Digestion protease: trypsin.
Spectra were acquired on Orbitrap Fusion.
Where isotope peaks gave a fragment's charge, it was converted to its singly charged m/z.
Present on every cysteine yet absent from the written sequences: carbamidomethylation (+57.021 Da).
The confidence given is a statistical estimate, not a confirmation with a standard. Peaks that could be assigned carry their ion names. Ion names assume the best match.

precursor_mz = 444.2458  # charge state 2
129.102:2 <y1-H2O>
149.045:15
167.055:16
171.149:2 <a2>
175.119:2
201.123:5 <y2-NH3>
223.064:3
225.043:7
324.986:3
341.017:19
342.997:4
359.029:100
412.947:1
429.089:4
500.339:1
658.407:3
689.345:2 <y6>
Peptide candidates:
1. VVIQDDAK [0.60]
Precursor neutral mass: 886.477 Da